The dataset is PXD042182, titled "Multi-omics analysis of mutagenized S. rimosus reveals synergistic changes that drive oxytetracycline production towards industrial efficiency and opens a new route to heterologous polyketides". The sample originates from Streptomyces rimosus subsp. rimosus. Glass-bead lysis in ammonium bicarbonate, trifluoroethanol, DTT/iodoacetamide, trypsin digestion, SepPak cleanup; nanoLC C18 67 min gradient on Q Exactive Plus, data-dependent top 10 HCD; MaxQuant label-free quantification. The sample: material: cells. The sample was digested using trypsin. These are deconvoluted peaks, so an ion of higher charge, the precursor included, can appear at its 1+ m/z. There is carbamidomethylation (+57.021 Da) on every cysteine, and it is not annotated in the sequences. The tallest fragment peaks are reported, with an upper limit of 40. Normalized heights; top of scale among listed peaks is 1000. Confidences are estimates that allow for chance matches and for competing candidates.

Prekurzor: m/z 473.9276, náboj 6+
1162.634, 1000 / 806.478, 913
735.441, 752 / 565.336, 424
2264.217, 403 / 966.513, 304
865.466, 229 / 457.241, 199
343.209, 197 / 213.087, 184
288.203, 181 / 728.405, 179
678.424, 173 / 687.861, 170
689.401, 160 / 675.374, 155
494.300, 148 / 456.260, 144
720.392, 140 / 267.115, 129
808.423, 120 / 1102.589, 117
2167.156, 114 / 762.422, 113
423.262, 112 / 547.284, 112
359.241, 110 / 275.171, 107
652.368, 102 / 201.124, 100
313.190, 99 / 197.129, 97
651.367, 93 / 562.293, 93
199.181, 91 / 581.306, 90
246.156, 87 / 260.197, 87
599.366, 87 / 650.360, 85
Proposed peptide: DAIKFPDVIHSLKPDPVTHEQKPAR 0.90
Chemical formula: C128H204N36O37 | Theoretical neutral mass: 2837.5188 Da | Share of listed intensity explained: 34% | Cleavages seen: 10 of 24 | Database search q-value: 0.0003 | From protein: catalase (katA1, A0ABY3YXX9) | Stretches of unproven order: D1-F5, D7-K13, P14-D15, P16-V17, Q21-K22, A24-R25
Matched peaks: 246.156 (y2); 343.209 (y3); 599.366 (y5); 687.861 (y12^2); 728.405 (y6); 865.466 (y7); 966.513 (y8); 1162.634 (y10); 2167.156 (y19); 2264.217 (y20)